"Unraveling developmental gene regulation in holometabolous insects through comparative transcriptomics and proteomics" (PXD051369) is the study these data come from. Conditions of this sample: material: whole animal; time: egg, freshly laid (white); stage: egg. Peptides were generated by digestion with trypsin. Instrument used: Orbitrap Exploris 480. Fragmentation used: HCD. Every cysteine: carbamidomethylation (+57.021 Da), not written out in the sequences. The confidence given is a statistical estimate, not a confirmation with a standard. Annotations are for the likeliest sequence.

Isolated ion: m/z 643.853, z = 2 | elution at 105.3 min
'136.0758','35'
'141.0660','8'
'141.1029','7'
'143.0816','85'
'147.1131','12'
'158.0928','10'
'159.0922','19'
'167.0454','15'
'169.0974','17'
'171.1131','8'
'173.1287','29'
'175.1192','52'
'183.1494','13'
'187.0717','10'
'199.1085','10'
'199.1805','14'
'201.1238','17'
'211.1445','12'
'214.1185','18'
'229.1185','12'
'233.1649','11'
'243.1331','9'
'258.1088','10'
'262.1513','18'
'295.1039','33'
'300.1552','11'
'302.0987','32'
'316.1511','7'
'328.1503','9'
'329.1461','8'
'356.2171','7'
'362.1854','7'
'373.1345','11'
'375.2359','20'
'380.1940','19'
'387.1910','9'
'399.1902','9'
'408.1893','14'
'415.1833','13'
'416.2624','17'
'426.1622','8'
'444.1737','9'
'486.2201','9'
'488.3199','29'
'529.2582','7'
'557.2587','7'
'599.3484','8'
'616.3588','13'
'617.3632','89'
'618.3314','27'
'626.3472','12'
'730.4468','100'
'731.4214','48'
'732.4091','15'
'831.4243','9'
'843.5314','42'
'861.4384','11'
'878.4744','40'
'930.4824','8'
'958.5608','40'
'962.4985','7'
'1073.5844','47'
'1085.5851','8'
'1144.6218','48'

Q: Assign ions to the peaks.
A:
175.1192 → y_1
262.1513 → y_2
375.2359 → y_3
488.3199 → y_4
617.3632 → y_5
730.4468 → y_6
843.5314 → y_7
958.5608 → y_8
1073.5844 → y_9
1144.6218 → y_10
143.0816 → b_2
214.1185 → b_3
329.1461 → b_4
444.1737 → b_5
557.2587 → b_6
158.0928 → y_1-NH3
599.3484 → y_5-H2O
426.1622 → b_5-H2O
173.1287 → internal IS-CO
187.0717 → internal AD
201.1238 → internal IS
229.1185 → internal DL
243.1331 → internal IE
258.1088 → internal AAD
302.0987 → internal ADD
356.2171 → internal LIE
373.1345 → internal AADD
415.1833 → internal ADDL

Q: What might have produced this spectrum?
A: AAADDLIEIISR
Match confidence: high, 99%

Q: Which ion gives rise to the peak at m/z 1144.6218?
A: mz=1144.6218; ion=y_10; description=the last 10 residues (ADDLIEIISR), charge 1+

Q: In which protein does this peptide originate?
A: Deoxyribonuclease TATDN1 (A0A8R2HUC3), residues 155 to 166.

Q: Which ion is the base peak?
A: mz=730.4468; ion=y_6; description=the last 6 residues (IEIISR), charge 1+

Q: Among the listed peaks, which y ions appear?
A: y1, y2, y3, y4, y5, y6, y7, y8, y9 and y10.